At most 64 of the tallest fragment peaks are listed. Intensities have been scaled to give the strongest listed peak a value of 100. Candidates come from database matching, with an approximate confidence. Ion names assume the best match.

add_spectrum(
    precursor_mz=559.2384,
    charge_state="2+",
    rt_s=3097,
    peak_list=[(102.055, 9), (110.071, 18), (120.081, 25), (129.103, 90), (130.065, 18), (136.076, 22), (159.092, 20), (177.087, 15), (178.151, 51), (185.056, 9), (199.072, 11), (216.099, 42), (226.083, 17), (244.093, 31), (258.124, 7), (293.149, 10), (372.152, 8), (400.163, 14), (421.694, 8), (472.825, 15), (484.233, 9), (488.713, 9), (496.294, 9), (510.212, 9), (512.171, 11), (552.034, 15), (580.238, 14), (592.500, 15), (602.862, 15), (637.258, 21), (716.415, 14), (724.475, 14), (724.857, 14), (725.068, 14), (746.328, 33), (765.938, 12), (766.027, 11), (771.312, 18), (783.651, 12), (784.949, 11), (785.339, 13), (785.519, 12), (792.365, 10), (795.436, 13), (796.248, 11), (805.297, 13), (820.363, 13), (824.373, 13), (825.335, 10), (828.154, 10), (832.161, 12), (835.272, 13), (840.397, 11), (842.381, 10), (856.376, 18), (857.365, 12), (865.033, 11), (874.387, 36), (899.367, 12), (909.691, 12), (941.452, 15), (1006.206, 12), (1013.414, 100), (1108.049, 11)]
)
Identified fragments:
a2 216.099
y7 874.387
y6 746.328
b2 244.093
imm(F) 120.081
imm(W) 159.092
y7-H2O 856.376
b6 771.312
imm(H) 110.071
b2-H2O 226.083
int(FDH) 400.163
y7-NH3 857.365
int(DHWA) 510.212
imm(E) 102.055
y4 484.233
b3 372.152
Sequence: NEQFDHWAA, probability 0.95
Mods: none | Calculated mass: 1116.4625 Da | Intensity explained: 29% | Bonds covered: 4 of 8 | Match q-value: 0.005 | Protein match: ATP-dependent DNA helicase Q4 (RECQL4, O94761) | Position in protein: 406-414 | Species: Homo sapiens | Observed mass: 1116.462 Da

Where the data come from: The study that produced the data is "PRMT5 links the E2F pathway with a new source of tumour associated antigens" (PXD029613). Species sampled: Homo sapiens. A protease was not used on the sample before the peptides were measured. Instrument: Orbitrap Fusion Lumos.